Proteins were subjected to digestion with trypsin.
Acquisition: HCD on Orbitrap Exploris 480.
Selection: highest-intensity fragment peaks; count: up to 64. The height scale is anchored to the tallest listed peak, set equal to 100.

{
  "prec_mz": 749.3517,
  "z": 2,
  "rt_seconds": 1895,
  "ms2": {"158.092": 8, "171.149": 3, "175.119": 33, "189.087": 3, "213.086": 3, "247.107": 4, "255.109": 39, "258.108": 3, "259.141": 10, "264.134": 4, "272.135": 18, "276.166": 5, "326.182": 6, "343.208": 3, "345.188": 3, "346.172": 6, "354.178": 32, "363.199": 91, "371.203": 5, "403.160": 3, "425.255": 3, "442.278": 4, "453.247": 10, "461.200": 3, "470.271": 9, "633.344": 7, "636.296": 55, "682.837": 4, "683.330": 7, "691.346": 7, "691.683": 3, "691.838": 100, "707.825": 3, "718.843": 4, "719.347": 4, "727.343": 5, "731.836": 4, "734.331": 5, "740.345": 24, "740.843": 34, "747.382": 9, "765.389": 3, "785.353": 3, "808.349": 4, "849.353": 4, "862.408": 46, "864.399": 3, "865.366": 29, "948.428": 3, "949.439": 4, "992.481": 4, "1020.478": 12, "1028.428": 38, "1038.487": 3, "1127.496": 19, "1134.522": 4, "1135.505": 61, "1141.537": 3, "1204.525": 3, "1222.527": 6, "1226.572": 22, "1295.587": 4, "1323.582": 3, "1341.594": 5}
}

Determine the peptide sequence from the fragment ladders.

A neutral mass of 1496.689 Da follows from the precursor at m/z 749.3517 with charge 2+.

Here is the y series, read from the C-terminus and starting from water plus a proton (19.018):
y1 175.119: +156.101 = R
y2 276.166: +101.047 = T
y3 363.199: +87.033 = S
y(n) 636.296: +273.097 = a mass that would fit C(+57.02) + L/I, or S + W
y(n) 808.349: +172.053 = a mass that would fit D + G
y(n) 865.366: +57.017 = G
y(n) 1028.428: +163.062 = Y
y(n) 1127.496: +99.068 = V
y(n) 1226.572: +99.076 = V
Intact peptide (MH+) less the final y ion: 271.12 = a mass that would fit D + R

The b series goes from the N-terminus, and its starting value is a proton (1.007):
b2 272.135: +271.128 = a mass that would fit D + R
b3 371.203: +99.068 = V
b4 470.271: +99.068 = V
b(n) 747.382: +277.111 = a mass that would fit N + Y
b(n) 862.408: +115.026 = maybe D
b(n) 949.439: +87.031 = S
b(n) 1020.478: +71.039 = A
b(n) 1135.505: +115.027 = D
b(n) 1222.527: +87.022 = S
b(n) 1323.582: +101.055 = T
Subtract the last b ion from the whole peptide (MH+, less water): 156.10 = R

From b 747.382, y 808.349 and the neutral mass: 57.03 = G

Result: [gap 271.128]VVYGG[gap 115.026]SADSTR, incomplete where a mass is shown.

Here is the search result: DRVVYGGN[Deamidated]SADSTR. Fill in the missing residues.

271.128 = DR (calculated 271.128)
115.026 = N[Deamidated] (calculated 115.027)
The whole peptide comes to 1496.686 Da, against 1496.689 measured.

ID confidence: firm, 99%
Peak annotations: 158.09 [y1-NH3], 175.12 [y1], 189.09 [internal ST], 255.11 [b2-NH3], 259.14 [y2-NH3], 272.14 [b2], 276.17 [y2], 343.21 [a3], 345.19 [y3-H2O], 346.17 [y3-NH3], 354.18 [b3-NH3], 363.20 [y3], 371.20 [b3], 442.28 [a4], 453.25 [b4-NH3], 461.20 [y4-NH3], 470.27 [b4], 636.30 [y6], 682.84 [y13-H2O++], 683.33 [y13-NH3++], 691.84 [y13++], 740.35 [prec-H2O++], 740.84 [prec-NH3++], 747.38 [b7], 808.35 [y8], 862.41 [b8], 865.37 [y9], 949.44 [b9], 992.48 [a10], 1020.48 [b10], 1028.43 [y10], 1127.50 [y11], 1135.51 [b11], 1204.53 [b12-H2O], 1222.53 [b12], 1226.57 [y12], 1295.59 [a13], 1323.58 [b13]